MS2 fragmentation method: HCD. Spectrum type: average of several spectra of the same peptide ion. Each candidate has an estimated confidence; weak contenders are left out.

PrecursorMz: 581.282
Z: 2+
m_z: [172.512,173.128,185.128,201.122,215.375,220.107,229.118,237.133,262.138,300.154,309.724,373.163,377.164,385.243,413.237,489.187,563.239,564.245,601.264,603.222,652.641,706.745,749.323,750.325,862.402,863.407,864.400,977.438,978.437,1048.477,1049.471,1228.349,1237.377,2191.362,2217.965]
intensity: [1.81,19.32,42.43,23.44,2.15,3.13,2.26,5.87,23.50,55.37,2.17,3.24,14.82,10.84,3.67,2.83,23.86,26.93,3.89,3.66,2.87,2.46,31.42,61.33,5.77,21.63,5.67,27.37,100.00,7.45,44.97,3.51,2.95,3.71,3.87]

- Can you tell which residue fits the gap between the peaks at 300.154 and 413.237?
  Delta = 113.083; match: leucine or isoleucine (L/I) (residue mass 113.084).

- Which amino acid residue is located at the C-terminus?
  Lysine (K).

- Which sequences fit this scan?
  LADIWWDDK, probability 99%

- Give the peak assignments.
  b2 = 185.128; y2 = 262.138; b3 = 300.154; y3 = 377.164; a4 = 385.243; b4 = 413.237; y4 = 563.239; internal WWDD = 603.222; y5 = 749.323; y6 = 862.402; y7 = 977.438; y8 = 1048.477

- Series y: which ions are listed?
  y2, y3, y4, y5, y6, y7 and y8.

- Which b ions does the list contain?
  b2, b3 and b4.